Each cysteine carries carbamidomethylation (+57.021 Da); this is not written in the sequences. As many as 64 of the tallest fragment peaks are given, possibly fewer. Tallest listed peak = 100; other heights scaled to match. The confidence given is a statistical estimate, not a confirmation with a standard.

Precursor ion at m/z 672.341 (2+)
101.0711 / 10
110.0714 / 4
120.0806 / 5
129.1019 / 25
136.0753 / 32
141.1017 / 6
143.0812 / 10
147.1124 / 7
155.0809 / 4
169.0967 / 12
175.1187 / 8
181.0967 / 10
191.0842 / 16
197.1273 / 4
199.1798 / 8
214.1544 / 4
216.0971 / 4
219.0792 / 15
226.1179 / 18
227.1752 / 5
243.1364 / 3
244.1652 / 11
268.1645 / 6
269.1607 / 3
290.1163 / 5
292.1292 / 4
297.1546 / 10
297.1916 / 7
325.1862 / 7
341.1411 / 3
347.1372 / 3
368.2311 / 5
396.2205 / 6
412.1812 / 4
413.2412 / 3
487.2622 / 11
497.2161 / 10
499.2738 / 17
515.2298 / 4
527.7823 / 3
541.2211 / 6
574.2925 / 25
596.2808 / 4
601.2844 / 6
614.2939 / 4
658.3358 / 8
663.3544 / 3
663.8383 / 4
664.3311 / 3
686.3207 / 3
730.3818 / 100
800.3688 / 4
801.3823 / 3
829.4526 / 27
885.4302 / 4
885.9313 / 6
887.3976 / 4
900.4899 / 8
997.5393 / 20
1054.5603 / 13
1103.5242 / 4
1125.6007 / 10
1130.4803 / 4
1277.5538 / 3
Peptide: SMAGPAVGVSPQSR
Assignment confidence: 99%
Alternative assignments: n/a
Mods: none; Elemental formula: C55H94N18O19S; Calculated mass: 1342.6663 Da; Intensity explained: 62%; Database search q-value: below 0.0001; Protein match: Polyadenylate-binding protein (100113726, A0A7M7J6Q0); Protein's organism: Nasonia vitripennis; Neutral mass: 1342.667 Da; Order not fixed by the main ion series: S1-M2, G8-V9, P11-S13
Ion assignments:
- 101.0711: imm(Q)
- 141.1017: internal-PA-CO
- 155.0809: internal-GP
- 169.0967: internal-PA
- 175.1187: y1
- 191.0842: a2
- 216.0971: internal-QS
- 219.0792: b2
- 226.1179: internal-PQ
- 268.1645: internal-PAV
- 290.1163: b3
- 297.1546: internal-AGPA
- 325.1862: internal-GPAV
- 347.1372: b4
- 487.2622: y4
- 497.2161: b6-H2O
- 499.2738: y10++
- 515.2298: b6
- 527.7823: y11++
- 574.2925: y5
- 596.2808: b7-H2O
- 614.2939: b7
- 730.3818: y7
- 829.4526: y8
- 900.4899: y9
- 997.5393: y10
- 1054.5603: y11
- 1125.6007: y12

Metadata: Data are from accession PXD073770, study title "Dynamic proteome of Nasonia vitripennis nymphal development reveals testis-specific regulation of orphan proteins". The analysed material came from Nasonia vitripennis. The digestion used trypsin. For these measurements the instrument was Q Exactive HF.